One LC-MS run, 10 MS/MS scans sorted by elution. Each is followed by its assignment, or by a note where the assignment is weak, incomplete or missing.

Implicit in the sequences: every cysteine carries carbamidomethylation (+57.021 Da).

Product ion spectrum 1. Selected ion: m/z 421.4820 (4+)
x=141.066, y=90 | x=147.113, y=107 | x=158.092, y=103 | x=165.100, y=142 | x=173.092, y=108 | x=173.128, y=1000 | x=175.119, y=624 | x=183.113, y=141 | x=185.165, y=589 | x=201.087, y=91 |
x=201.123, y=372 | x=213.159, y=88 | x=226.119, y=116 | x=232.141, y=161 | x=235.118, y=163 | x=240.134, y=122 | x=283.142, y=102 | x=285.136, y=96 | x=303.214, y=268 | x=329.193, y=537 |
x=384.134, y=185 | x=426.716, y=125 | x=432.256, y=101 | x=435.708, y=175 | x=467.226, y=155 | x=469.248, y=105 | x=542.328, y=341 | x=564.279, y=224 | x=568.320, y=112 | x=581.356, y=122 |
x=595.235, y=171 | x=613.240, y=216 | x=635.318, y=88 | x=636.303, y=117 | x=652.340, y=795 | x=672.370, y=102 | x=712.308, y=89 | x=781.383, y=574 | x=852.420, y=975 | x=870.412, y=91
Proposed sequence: NKETYPHIIVGTPGR isolated at M+1
Confidence: likely, 80%
Other possibilities: anything else - unlikely, 20%
What each peak is: 175.119 (y1) | 232.141 (y2) | 329.193 (y3) | 165.100 (y3^2) | 636.303 (b5) | 870.412 (b7) | 435.708 (b7^2) | 158.092 (y1-NH3) | 469.248 (y5-H2O) | 568.320 (y6-H2O) | 226.119 (b2-NH3)

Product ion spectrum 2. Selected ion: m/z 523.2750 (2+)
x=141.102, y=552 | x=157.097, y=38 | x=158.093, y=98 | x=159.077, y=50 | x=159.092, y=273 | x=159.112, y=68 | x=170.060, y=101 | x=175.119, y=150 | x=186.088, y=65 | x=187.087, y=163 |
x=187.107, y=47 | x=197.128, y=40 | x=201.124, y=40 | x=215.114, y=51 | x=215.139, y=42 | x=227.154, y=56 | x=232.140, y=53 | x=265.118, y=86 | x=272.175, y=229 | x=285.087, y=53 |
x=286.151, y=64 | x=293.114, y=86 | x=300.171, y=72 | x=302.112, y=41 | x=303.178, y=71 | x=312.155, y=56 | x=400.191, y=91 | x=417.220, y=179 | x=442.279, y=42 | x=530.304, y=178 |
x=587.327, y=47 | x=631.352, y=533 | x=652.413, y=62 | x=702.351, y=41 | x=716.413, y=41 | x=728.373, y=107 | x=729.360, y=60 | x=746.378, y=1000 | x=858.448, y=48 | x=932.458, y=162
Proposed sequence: LWDTLNAGR
Confidence: confident, 99%
What each peak is: 175.119 (y1) | 232.140 (y2) | 303.178 (y3) | 417.220 (y4) | 530.304 (y5) | 631.352 (y6) | 746.378 (y7) | 932.458 (y8) | 300.171 (b2) | 158.093 (y1-NH3) | 215.114 (y2-NH3) | 286.151 (y3-NH3) | 400.191 (y4-NH3) | 728.373 (y7-H2O) | 272.175 (a2) | 186.088 (internal NA) | 197.128 (internal TL-H2O) | 215.139 (internal TL) | 302.112 (internal WD) | 159.092 (imm. W)

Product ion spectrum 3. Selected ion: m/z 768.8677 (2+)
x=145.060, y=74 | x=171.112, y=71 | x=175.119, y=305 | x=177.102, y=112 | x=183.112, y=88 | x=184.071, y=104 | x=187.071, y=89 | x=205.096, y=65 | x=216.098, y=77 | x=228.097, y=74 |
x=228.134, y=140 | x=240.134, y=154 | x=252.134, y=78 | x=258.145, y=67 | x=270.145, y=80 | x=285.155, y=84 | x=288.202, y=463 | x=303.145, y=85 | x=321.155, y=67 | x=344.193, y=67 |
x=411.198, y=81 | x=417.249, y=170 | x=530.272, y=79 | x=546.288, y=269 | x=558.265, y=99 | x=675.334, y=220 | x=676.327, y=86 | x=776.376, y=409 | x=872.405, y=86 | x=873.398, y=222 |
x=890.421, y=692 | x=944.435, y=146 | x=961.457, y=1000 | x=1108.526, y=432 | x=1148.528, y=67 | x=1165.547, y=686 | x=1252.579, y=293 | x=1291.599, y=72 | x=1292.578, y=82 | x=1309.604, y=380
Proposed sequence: GGLGSGFANTEEELR
Confidence: confident, 99%
What each peak is: 175.119 (y1) | 288.202 (y2) | 417.249 (y3) | 546.288 (y4) | 675.334 (y5) | 776.376 (y6) | 890.421 (y7) | 961.457 (y8) | 1108.526 (y9) | 1165.547 (y10) | 1252.579 (y11) | 1309.604 (y12) | 228.134 (b3) | 285.155 (b4) | 872.405 (y7-H2O) | 873.398 (y7-NH3) | 944.435 (y8-NH3) | 1148.528 (y10-NH3) | 1291.599 (y12-H2O) | 1292.578 (y12-NH3) | 411.198 (b6-H2O) | 558.265 (b7-H2O) | 145.060 (internal GS) | 171.112 (internal GL) | 177.102 (internal GF-CO) | 205.096 (internal GF) | 216.098 (internal NT) | 240.134 (internal LGS-H2O) | 258.145 (internal LGS)

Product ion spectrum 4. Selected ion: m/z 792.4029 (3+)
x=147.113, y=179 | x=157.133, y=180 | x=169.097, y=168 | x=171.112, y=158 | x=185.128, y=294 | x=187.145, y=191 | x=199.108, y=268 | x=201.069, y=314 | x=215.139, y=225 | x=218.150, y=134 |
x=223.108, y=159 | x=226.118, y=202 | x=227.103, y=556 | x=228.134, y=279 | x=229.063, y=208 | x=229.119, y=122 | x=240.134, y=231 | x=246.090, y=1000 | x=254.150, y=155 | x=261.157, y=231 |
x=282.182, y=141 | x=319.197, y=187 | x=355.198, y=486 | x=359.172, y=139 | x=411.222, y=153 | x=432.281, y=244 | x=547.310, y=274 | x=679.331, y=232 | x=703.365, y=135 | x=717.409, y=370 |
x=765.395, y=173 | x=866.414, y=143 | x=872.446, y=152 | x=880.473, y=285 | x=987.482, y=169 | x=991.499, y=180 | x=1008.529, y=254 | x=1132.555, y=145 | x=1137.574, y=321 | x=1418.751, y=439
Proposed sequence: MNLGGEPEKPALEQYGIDLTAK isolated at M+1
Confidence: confident, 99%
What each peak is: 147.113 (y1) | 218.150 (y2) | 319.197 (y3) | 432.281 (y4) | 547.310 (y5) | 717.409 (y7) | 880.473 (y8) | 1008.529 (y9) | 1137.574 (y10) | 1418.751 (y13) | 246.090 (b2) | 359.172 (b3) | 991.499 (y9-NH3) | 229.063 (b2-NH3) | 157.133 (internal AL-CO) | 169.097 (internal PA) | 171.112 (internal LG) | 185.128 (internal AL) | 187.145 (internal LT-CO) | 199.108 (internal EP-CO) | 215.139 (internal LT) | 227.103 (internal EP) | 228.134 (internal NL) | 229.119 (internal ID) | 282.182 (internal PAL) | 355.198 (internal PEK) | 411.222 (internal PALE)

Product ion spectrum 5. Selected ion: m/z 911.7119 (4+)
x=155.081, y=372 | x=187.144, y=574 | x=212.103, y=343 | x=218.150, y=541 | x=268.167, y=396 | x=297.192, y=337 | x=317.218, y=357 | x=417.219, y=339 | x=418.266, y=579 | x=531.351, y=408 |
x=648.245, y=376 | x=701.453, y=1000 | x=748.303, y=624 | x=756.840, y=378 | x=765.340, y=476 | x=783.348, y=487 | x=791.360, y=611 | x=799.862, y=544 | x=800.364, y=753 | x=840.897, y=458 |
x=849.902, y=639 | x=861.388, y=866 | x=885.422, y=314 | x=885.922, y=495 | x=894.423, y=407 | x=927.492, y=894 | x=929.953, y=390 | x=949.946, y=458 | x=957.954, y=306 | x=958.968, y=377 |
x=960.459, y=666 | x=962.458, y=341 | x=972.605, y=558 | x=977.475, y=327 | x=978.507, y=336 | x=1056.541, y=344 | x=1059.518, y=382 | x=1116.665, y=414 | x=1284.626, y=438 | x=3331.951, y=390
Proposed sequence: QGDHNNVLVVGGHSDSVAAGPGINDDGSGTIGILTVAK isolated at M+2
Confidence: probable, 90%
What each peak is: 218.150 (y2) | 317.218 (y3) | 418.266 (y4) | 531.351 (y5) | 701.453 (y7) | 972.605 (y10) | 1116.665 (y12) | 977.475 (b9) | 957.954 (b20^2) | 648.245 (b6-H2O) | 748.303 (b7-NH3) | 861.388 (b8-NH3) | 960.459 (b9-NH3) | 1059.518 (b10-NH3) | 756.840 (b15-NH3^2) | 799.862 (b16-H2O^2) | 800.364 (b16-NH3^2) | 849.902 (b17-NH3^2) | 885.422 (b18-NH3^2) | 155.081 (internal GP) | 212.103 (internal GPG) | 268.167 (internal PGI) | 885.922 (b18-NH3^2 M+1)

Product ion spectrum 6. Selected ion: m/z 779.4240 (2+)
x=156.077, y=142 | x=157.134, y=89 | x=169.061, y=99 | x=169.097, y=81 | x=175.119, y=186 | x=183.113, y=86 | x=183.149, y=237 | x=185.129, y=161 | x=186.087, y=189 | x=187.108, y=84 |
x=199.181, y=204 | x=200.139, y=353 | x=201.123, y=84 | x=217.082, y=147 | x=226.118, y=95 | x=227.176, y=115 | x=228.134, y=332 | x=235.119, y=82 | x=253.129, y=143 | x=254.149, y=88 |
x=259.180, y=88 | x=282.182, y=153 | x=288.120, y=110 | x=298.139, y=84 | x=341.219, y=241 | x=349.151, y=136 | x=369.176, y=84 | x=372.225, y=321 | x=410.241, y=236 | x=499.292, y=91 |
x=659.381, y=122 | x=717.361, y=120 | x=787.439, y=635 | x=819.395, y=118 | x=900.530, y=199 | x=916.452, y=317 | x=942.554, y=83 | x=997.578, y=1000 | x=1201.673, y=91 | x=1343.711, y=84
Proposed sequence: ALGN[Deamidated]GFPIGATVVNAR
Confidence: probable, 90%
What each peak is: 175.119 (y1) | 659.381 (y6) | 787.439 (y8) | 900.530 (y9) | 997.578 (y10) | 499.292 (y10^2) | 1201.673 (y12) | 185.129 (b2) | 157.134 (a2)

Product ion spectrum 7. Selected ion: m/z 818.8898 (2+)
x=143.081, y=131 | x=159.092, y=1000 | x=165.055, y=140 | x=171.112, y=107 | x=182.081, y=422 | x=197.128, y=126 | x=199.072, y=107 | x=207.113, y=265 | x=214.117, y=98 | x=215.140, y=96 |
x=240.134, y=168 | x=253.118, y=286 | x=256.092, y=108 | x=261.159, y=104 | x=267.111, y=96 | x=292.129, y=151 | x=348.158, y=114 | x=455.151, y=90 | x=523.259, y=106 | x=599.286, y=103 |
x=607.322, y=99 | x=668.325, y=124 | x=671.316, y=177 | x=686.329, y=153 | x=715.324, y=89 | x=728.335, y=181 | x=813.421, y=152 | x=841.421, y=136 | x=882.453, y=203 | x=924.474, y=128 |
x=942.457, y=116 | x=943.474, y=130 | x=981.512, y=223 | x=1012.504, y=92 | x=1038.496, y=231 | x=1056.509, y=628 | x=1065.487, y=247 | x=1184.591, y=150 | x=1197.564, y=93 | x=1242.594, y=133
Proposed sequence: AYGIEHGLTNWAAAY
Confidence: confident, 99%
What each peak is: 182.081 (y1) | 253.118 (y2) | 292.129 (b3) | 671.316 (b6) | 728.335 (b7) | 841.421 (b8) | 1056.509 (b10) | 1242.594 (b11) | 1038.496 (b10-H2O) | 207.113 (a2) | 813.421 (a8) | 143.081 (internal AA) | 171.112 (internal GI) | 197.128 (internal LT-H2O) | 214.117 (internal AAA) | 215.140 (internal LT) | 267.111 (internal EH) | 159.092 (imm. W)

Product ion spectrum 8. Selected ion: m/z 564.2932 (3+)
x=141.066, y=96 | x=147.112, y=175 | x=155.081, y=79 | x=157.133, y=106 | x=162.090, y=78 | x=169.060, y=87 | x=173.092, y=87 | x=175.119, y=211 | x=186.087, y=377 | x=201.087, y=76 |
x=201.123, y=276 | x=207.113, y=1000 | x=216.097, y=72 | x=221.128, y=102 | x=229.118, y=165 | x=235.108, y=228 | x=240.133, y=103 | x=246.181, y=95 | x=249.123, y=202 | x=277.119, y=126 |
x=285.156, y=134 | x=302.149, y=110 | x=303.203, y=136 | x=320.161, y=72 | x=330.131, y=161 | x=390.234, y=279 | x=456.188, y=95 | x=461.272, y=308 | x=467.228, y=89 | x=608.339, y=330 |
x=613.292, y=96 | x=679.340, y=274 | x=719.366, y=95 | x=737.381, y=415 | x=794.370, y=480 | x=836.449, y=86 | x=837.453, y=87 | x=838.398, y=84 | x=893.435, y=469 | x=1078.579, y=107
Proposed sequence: ANVQAEELVEFASGVK
Confidence: confident, 99%
What each peak is: 147.112 (y1) | 246.181 (y2) | 303.203 (y3) | 390.234 (y4) | 461.272 (y5) | 608.339 (y6) | 737.381 (y7) | 836.449 (y8) | 1078.579 (y10) | 186.087 (b2) | 285.156 (b3) | 613.292 (b6) | 719.366 (y7-H2O) | 169.060 (b2-NH3) | 467.228 (b5-NH3) | 838.398 (b8-NH3) | 216.097 (internal ASG) | 330.131 (internal AEE) | 837.453 (y8 M+1)

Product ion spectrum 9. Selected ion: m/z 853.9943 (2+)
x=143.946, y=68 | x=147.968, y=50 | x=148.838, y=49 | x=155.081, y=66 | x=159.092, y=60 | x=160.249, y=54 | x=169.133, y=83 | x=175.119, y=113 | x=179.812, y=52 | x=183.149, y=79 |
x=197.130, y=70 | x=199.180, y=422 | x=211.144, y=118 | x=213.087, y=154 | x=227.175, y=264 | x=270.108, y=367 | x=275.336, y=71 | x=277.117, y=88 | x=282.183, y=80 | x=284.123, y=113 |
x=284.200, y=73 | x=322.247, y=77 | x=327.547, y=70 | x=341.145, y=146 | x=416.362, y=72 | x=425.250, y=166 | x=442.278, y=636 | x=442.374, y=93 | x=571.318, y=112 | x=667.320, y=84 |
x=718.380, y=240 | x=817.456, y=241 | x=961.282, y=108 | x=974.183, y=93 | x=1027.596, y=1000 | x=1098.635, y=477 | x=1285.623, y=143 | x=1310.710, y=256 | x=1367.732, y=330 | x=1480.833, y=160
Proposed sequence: LLIGPDAPIVFEPGLR
Confidence: confident, 99%
What each peak is: 175.119 (y1) | 442.278 (y4) | 571.318 (y5) | 718.380 (y6) | 817.456 (y7) | 1027.596 (y9) | 1098.635 (y10) | 1310.710 (y12) | 1367.732 (y13) | 1480.833 (y14) | 227.175 (b2) | 425.250 (y4-NH3) | 322.247 (b3-H2O) | 199.180 (a2) | 155.081 (internal GP) | 183.149 (internal PI-CO) | 211.144 (internal PI) | 213.087 (internal PD) | 270.108 (internal GPD) | 277.117 (internal FE) | 282.183 (internal API) | 284.123 (internal PDA) | 341.145 (internal GPDA)

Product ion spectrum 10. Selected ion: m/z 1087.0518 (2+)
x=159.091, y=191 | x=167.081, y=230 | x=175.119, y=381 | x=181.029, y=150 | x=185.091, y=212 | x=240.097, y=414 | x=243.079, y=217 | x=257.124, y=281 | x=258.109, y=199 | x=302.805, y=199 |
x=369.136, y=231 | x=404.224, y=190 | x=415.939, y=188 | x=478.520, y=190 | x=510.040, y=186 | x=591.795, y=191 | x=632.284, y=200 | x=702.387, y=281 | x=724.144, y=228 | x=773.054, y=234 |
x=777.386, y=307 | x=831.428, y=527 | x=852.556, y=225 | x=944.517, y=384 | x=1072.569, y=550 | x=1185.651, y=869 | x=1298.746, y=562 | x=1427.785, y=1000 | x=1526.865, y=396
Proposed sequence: EMEQQVEILQLENALSAAR isolated at M+1
Confidence: confident, 99%
What each peak is: 175.119 (y1) | 404.224 (y4) | 702.387 (y7) | 831.428 (y8) | 944.517 (y9) | 1072.569 (y10) | 1185.651 (y11) | 1298.746 (y12) | 1427.785 (y13) | 1526.865 (y14) | 243.079 (b2-H2O) | 240.097 (internal EQ-H2O) | 257.124 (internal QQ) | 258.109 (internal EQ)

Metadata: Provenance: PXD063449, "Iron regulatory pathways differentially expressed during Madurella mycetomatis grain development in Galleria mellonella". Source species: Madurella mycetomatis. Sample conditions: strain: MM55; material: mycelia; treatment: iron limitation; time: 7 days; medium: iron-deplete yeast nitrogen base with glucose and glutamine, pH 6.5; extract: SDS lysate, FASP tryptic digest. The digestion used trypsin. Note that the data were acquired on Q Exactive with HCD fragmentation.